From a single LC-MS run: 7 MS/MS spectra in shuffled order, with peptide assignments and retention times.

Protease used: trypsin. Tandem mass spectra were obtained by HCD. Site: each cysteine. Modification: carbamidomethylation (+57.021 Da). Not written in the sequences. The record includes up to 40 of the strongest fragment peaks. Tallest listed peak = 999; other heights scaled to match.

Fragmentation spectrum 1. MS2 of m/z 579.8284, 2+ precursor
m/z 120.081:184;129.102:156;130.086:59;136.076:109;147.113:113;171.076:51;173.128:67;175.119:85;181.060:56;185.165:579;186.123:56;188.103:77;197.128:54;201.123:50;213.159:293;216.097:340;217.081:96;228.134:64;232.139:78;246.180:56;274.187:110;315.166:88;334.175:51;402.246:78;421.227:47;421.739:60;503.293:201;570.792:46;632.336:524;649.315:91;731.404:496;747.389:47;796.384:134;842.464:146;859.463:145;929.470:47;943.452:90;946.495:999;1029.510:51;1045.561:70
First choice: LVSQVETAVGR, 99%
Identified fragments:
175.119  y1
185.165  a2
188.103  int. SQ-CO
213.159  b2
216.097  int. SQ
228.134  int. QV
232.139  y2
315.166  int. VSQ
402.246  y4
421.227  y8-H2O++
503.293  y5
632.336  y6
731.404  y7
859.463  y8
929.470  y9-NH3
946.495  y9
1045.561  y10
RT (min): 23.2

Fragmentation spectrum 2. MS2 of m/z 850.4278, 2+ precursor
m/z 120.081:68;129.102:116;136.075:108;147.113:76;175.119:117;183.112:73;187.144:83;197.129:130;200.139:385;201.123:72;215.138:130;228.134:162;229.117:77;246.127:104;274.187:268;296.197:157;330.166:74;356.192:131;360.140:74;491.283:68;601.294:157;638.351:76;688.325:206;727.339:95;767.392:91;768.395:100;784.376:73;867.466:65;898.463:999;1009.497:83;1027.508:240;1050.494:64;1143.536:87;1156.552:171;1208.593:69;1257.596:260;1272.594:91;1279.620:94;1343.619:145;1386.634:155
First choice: ITVETEEPISPDDVR, 99%
Identified fragments:
175.119  y1
183.112  int. TV-H2O
187.144  a2
197.129  b2-H2O
201.123  int. TV
215.138  b2
229.117  int. VE
274.187  y2
296.197  b3-H2O
330.166  int. TVE
360.140  int. ETE
601.294  y5
688.325  y6
784.376  b7-H2O
898.463  y8
1009.497  y9-H2O
1027.508  y9
1156.552  y10
1257.596  y11
1386.634  y12
RT (min): 37.4

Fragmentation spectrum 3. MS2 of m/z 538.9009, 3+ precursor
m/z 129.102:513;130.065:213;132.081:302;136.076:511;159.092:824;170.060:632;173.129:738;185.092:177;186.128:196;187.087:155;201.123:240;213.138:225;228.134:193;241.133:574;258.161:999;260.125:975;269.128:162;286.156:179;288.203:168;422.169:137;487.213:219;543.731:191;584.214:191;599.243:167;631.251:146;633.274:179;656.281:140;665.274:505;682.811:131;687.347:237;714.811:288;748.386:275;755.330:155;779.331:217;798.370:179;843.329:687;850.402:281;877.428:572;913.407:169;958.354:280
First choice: WVNEKDPDM(+15.99)SHPSG, 90% or WVNEKDPDMSH(+15.99)PSG, 5%
The fragments leave the site open.
Identified fragments for the leading candidate:
159.092  Imm-W
185.092  int. PS
258.161  a2
260.125  y3
286.156  b2
422.169  y8++
487.213  int. NEKD
543.731  y10++
584.214  int. PDM(+15.99)SH
599.243  y11-H2O++
631.251  y6
633.274  y12-CH4SO++
665.274  y12++
682.811  y13-CH4SO++
714.811  y13++
755.330  b6-NH3
779.331  y8-CH4SO
843.329  y8
958.354  y9
RT (min): 9.3

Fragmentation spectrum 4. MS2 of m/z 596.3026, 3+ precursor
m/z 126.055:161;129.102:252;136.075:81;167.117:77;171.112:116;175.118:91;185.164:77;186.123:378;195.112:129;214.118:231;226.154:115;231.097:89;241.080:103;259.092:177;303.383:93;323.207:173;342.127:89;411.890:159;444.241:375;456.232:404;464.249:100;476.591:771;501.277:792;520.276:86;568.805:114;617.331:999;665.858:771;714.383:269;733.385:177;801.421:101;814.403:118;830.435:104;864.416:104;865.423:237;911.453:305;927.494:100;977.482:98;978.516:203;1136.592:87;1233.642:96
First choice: EETPPPPKPPTDPTQR, 99%
Identified fragments:
167.117  int. PP-CO
175.118  y1
195.112  int. PP
226.154  int. PK
231.097  a2
241.080  b2-H2O
259.092  b2
323.207  int. PPK
342.127  b3-H2O
456.232  y8++
476.591  y13+++
501.277  y4
520.276  y9++
568.805  y10++
617.331  y11++
665.858  y12++
714.383  y13++
814.403  y7
911.453  y8
1136.592  y10
RT (min): 18.3

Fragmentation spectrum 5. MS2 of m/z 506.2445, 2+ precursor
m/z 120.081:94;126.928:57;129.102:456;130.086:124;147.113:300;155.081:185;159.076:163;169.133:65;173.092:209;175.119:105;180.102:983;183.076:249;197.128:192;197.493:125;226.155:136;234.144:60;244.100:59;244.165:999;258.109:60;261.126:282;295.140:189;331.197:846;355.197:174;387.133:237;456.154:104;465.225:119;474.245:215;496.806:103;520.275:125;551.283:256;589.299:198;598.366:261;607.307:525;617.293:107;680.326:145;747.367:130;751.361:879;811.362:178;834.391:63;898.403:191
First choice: LM(+15.99)AEGYPSK, 99%
Identified fragments:
129.102  y1-H2O
130.086  y1-NH3
147.113  y1
197.128  b2-CH4SO
234.144  y2
258.109  int. AEG
261.126  b2
331.197  y3
474.245  prec-CH4SO++
551.283  y5
617.293  b6-CH4SO
680.326  y6
751.361  y7
898.403  y8
RT (min): 10.8

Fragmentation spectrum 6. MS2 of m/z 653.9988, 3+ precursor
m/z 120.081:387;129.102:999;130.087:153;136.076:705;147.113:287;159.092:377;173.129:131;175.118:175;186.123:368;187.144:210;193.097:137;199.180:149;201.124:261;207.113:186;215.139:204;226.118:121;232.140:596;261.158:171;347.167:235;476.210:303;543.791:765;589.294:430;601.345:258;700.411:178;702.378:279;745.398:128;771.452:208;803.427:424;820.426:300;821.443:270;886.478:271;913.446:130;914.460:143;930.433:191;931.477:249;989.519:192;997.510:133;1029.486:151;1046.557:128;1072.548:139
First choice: GKEPFAGDQVQTLLEN(+0.98)GR, 99%
Identified fragments:
120.081  Imm-F
175.118  y1
186.123  b2
232.140  y2
347.167  y3
476.210  y4
589.294  y5
702.378  y6
803.427  y7
914.460  y8-NH3
930.433  b9
931.477  y8
RT (min): 51.8

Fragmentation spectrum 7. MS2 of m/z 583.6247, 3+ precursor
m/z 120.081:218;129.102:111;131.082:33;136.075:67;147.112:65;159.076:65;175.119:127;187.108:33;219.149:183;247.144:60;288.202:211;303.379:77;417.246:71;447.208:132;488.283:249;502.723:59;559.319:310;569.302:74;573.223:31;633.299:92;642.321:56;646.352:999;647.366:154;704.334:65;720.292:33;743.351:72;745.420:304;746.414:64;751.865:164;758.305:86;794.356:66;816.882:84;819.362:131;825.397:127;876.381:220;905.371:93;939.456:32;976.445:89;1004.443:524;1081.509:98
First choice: VFDREGN(+0.98)GQVSAAELR, 99%
Identified fragments:
120.081  Imm-F
131.082  int. SA-CO
159.076  int. SA
175.119  y1
187.108  int. VS
219.149  a2
247.144  b2
288.202  y2
417.246  y3
488.283  y4
502.723  b9++
559.319  y5
646.352  y6
704.334  b6
743.351  y14-NH3++
745.420  y7
751.865  y14++
816.882  y15-NH3++
819.362  b7
825.397  y15++
876.381  b8
976.445  a9
1004.443  b9
RT (min): 25.6